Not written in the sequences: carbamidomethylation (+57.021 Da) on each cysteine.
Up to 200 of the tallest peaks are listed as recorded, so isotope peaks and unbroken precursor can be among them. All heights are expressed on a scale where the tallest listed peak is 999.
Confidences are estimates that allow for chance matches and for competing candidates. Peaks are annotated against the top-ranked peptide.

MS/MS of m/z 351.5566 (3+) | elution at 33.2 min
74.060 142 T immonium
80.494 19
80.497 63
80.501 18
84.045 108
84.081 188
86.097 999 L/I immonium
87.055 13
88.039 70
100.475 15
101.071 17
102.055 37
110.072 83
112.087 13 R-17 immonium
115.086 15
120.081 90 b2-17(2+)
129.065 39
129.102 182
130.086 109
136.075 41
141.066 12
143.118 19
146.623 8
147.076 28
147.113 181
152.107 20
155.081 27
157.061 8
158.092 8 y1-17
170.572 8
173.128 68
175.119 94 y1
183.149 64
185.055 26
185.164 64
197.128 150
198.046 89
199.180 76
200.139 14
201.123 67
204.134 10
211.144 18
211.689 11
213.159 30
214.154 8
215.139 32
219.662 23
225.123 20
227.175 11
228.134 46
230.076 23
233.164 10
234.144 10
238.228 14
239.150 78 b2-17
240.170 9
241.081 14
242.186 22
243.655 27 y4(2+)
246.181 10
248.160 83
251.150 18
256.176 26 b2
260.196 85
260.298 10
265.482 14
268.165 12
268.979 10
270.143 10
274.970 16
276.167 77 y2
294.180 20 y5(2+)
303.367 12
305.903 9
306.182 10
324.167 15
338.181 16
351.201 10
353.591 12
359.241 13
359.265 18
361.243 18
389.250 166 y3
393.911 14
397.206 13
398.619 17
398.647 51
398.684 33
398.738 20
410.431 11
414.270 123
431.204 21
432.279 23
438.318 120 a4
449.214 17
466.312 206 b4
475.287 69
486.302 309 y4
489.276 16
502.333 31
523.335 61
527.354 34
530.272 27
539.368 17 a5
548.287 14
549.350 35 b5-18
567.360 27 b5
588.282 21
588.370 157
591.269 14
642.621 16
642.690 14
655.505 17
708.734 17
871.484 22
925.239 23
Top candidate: VRPLTPLTR (very strong)
Theoretical neutral mass: 1051.6502 Da
Error: -2.1 ppm
Cleavages seen: 6 of 8
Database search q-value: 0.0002
Protein match: Putative arsenite-resistance protein 2 (A0A3Q0KRJ7)
Location: 515-523
Taxon: Schistosoma mansoni
Neutral mass: 1051.648 Da
Residues whose order the peaks leave open: V1-R2, P3-L4

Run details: Derived from Schistosoma mansoni. Cleavage enzyme: trypsin. Mass spectrometer used: Q Exactive HF.